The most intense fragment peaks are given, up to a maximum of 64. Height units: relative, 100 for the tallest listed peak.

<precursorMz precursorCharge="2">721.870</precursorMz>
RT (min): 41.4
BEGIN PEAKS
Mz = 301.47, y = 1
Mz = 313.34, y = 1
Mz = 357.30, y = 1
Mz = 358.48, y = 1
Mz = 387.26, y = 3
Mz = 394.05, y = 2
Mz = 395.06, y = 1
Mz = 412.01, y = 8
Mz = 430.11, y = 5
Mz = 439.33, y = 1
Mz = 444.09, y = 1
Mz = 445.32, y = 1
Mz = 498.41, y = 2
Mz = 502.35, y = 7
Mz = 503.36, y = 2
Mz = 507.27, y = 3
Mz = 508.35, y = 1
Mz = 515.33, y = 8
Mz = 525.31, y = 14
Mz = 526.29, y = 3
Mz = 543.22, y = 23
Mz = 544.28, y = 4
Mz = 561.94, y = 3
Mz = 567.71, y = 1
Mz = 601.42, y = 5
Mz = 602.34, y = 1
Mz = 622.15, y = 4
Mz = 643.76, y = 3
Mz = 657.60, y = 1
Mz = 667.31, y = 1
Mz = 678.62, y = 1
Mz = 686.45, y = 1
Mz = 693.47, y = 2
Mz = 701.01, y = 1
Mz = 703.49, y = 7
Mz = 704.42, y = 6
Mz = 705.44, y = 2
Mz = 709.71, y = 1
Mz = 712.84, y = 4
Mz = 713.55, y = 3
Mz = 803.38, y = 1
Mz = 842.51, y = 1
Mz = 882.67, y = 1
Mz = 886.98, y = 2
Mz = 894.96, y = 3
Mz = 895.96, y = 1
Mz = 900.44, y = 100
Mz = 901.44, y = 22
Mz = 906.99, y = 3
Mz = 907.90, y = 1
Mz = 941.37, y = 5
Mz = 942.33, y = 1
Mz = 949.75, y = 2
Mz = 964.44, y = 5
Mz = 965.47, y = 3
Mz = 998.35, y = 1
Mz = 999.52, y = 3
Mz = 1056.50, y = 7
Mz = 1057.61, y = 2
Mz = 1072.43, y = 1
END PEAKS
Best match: ISGEGVPAMVGSGPGK
Chance of being right: 0.99
Modified residues: none | Elemental formula: C61H103N17O21S | Share of listed intensity explained: 69% | Protein match: McrD (methyl-coenzyme M reductase operon protein D) (mcrD, A0AAT8XUI9) | Protein positions: 45-60 | Neutral mass: 1441.725 Da | Peptide ends: one end was not made by the enzyme | Order taken from the database: I1-E4, P7-M9, G11-K16
Interpreted peaks: 900.44 y10; 543.22 b6; 901.44 y10 M+1; 525.31 b6-H2O; 515.33 a6; 1056.50 y12; 502.35 y6; 601.42 y7; 941.37 b10; 712.84 p-H2O^2+; 544.28 b6 M+1; 387.26 b4; 526.29 b6-H2O M+1; 999.52 y11; 693.47 b8-H2O; 1057.61 y12 M+1; 503.36 y6 M+1; 602.34 y7 M+1; 942.33 b10 M+1

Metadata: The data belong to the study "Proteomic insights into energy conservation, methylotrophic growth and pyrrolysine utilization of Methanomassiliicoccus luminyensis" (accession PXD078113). Sample from Methanomassiliicoccus luminyensis B10. Sample conditions: strain: B10 (DSM 25720); material: cell pellet; medium: Mpt1 medium with 16.7 mM trimethylamine; setting: anoxic batch culture, H2/CO2 80:20, 37 °C, dark; time: early exponential growth phase; extract: whole-cell protein, SDS-PAGE in-gel digest. The digesting enzyme was trypsin. The fragmentation method was CID, and the measurements were made on LTQ Orbitrap. Fragments were measured at unit resolution, so match them within 0.5 m/z.